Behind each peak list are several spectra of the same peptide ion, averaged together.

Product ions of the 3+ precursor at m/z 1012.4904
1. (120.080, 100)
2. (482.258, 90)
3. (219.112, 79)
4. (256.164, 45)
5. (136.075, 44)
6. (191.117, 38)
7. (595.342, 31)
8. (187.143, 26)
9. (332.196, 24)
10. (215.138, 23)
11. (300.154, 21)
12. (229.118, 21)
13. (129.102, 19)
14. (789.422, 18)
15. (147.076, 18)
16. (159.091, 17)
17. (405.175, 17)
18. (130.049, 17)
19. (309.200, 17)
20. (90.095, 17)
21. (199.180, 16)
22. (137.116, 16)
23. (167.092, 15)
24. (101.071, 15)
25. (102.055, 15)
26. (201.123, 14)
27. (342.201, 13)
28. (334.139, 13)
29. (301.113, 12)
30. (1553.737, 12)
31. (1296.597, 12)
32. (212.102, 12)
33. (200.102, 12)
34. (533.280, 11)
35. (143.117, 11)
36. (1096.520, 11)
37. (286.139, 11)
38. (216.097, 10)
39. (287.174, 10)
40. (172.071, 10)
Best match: FAIIDAVNGEEYLSGLAEC(+57.02)FH(+57.02)LPEAR(+57.02)
Estimated confidence: 40%
Other possibilities: FAIIDAVNGEEYLSGLAEC(+57.02)FHLPE(+57.02)AR(+57.02), 5%; FAIIDAVNGEEYLSGLAE(+57.02)C(+57.02)FHLPEAR(+57.02), 5%
The doubt is over which residue is modified.
Labelled peaks (first sequence):
1. (120.080, 100) imm F
2. (482.258, 90) unassigned
3. (219.112, 79) b2
4. (256.164, 45) unassigned
5. (136.075, 44) imm Y
6. (191.117, 38) a2
7. (595.342, 31) unassigned
8. (187.143, 26) unassigned
9. (332.196, 24) b3
10. (215.138, 23) unassigned
11. (300.154, 21) int(IDA)
12. (229.118, 21) unassigned
13. (129.102, 19) unassigned
14. (789.422, 18) unassigned
15. (147.076, 18) unassigned
16. (159.091, 17) unassigned
17. (405.175, 17) unassigned
18. (130.049, 17) unassigned
19. (309.200, 17) unassigned
20. (90.095, 17) unassigned
21. (199.180, 16) unassigned
22. (137.116, 16) unassigned
23. (167.092, 15) unassigned
24. (101.071, 15) unassigned
25. (102.055, 15) imm E
26. (201.123, 14) unassigned
27. (342.201, 13) int(IID)
28. (334.139, 13) unassigned
29. (301.113, 12) int(NGE)
30. (1553.737, 12) unassigned
31. (1296.597, 12) unassigned
32. (212.102, 12) unassigned
33. (200.102, 12) unassigned
34. (533.280, 11) unassigned
35. (143.117, 11) unassigned
36. (1096.520, 11) y18^2
37. (286.139, 11) int(DAV)
38. (216.097, 10) unassigned
39. (287.174, 10) unassigned
40. (172.071, 10) unassigned

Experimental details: The specimen is from Escherichia coli. Ion dissociation was performed by HCD.